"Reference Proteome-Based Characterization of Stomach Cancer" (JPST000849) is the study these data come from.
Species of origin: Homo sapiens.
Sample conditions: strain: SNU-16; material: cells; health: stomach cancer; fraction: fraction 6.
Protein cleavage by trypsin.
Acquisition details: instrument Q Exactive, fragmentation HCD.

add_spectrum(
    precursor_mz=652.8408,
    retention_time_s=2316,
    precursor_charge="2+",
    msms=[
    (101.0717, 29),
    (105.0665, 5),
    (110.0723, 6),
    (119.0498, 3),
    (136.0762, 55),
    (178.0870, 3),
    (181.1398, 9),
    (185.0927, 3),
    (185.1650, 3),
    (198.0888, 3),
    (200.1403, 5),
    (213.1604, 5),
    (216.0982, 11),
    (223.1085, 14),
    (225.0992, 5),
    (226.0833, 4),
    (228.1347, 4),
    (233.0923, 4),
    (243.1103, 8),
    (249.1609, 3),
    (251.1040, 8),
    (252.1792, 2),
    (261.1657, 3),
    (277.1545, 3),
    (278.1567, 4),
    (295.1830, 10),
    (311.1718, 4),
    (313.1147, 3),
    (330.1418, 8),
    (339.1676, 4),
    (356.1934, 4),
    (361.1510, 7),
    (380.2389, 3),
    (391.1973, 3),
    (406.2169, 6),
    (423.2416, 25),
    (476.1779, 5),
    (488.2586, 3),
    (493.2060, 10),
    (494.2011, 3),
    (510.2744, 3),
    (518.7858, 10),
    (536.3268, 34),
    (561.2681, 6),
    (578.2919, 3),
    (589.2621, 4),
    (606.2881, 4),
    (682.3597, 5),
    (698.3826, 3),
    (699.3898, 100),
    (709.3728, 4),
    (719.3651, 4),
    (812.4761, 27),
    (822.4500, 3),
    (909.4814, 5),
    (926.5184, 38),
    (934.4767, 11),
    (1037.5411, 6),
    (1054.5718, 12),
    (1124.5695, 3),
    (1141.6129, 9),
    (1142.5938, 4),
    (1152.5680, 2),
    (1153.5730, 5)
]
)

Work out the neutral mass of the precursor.
1303.667 Da. Working: subtract the proton mass 1.00728 from the m/z, then multiply by 2.

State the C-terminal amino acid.
Residue: arginine (R).

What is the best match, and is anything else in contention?
1. YSQNIYIQNR(+6) (near certain, 99%)

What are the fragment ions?
181.1398 is y1, 295.1830 is y2, 423.2416 is y3, 536.3268 is y4, 699.3898 is y5, 812.4761 is y6, 926.5184 is y7, 1054.5718 is y8, 1141.6129 is y9, 251.1040 is b2, 493.2060 is b4, 606.2881 is b5, 278.1567 is y2-NH3, 406.2169 is y3-NH3, 682.3597 is y5-NH3, 1037.5411 is y8-NH3, 233.0923 is b2-H2O, 361.1510 is b3-H2O, 476.1779 is b4-NH3, 589.2621 is b5-NH3, 223.1085 is a2, 578.2919 is a5, 198.0888 is SQ-H2O internal, 200.1403 is NI-CO internal, 216.0982 is SQ internal, 228.1347 is NI internal, 243.1103 is QN internal, 249.1609 is IY-CO internal, 277.1545 is IY internal, 330.1418 is SQN internal, 356.1934 is QNI internal, 391.1973 is NIY internal, 101.0717 is imm Q, 136.0762 is imm Y

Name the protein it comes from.
Plakophilin-2 (PKP2, Q99959), residues 626 to 635.

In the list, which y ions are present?
y1, y2, y3, y4, y5, y6, y7, y8 and y9.

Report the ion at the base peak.
Ion: y5. m/z: 699.3898. Corresponds to the last 5 residues (YIQNR), charge 1+.

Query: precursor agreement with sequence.
The calculated m/z is 652.8381, so the error is +4.2 ppm.